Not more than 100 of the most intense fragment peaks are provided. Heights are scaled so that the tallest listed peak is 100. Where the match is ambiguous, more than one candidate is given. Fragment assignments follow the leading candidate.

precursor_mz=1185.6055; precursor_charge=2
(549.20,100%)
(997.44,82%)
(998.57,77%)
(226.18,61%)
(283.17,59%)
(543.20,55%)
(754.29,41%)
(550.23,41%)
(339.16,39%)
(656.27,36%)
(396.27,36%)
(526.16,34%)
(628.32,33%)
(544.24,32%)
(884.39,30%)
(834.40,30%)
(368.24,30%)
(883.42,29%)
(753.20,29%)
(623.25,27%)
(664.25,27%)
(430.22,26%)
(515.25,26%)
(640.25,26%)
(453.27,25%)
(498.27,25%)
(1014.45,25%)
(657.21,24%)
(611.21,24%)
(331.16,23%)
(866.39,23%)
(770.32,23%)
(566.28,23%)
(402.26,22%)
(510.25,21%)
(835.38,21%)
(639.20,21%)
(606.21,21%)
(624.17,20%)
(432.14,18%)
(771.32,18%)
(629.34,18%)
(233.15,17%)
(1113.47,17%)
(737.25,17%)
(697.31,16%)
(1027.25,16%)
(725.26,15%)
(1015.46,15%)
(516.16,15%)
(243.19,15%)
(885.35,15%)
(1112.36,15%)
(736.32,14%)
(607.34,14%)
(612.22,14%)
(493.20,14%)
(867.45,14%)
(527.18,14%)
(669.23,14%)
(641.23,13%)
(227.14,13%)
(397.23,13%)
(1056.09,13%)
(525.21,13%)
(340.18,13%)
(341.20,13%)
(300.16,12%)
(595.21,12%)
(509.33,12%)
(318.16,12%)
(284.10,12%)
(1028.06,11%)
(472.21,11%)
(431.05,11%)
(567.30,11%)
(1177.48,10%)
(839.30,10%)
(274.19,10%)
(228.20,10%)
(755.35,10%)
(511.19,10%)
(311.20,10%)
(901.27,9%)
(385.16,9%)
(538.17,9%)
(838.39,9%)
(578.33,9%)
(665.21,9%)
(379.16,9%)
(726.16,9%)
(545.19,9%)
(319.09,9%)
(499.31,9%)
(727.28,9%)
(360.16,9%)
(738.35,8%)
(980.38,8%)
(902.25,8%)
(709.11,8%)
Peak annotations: 274.19 (y2 +VR), 331.16 (y3 +G), 402.26 (y4 +A), 549.20 (y5 +F), 664.25 (y6 +D), 834.40 (y8 +GL), 997.44 (y9 +Y), 318.16 (b3 +LFG), 543.20 (b5 +PQ), 656.27 (b6 +I), 770.32 (b7 +N), 883.42 (b8 +L), 1014.45 (b9 +M), 385.16 (y4-NH3), 980.38 (y9-NH3), 300.16 (b3-H2O), 525.21 (b5-H2O), 526.16 (b5-NH3), 639.20 (b6-NH3), 866.39 (b8-NH3), 233.15 (a2), 515.25 (a5), 628.32 (a6), 527.18 (b5-NH3+i), 550.23 (y5+i), 665.21 (y6+i), 867.45 (b8-NH3+i), 1015.46 (b9+i)
Proposed peptides:
1. LFGPQINLMPFDYGLDFAGVR (0.99)
Modifications: none; Theoretical neutral mass: 2369.1878 Da; Share of listed intensity explained: 37%; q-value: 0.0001; Source protein: Dimodular nonribosomal peptide synthase (dhbF, P45745); Residues the ladder does not order: L1-G3, P4-Q5, P10-D12, G14-L15, V20-R21

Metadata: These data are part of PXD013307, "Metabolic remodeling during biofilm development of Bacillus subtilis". The analysed material came from Bacillus subtilis subsp. subtilis NCIB 3610 = ATCC 6051 = DSM 10. Recorded for this sample: strain: NCIB 3610; material: pellicle biofilm cells; time: 32 h. The proteins were cleaved with trypsin. Fragmentation type: HCD. The fragment scans are low resolution (about ±0.5 m/z).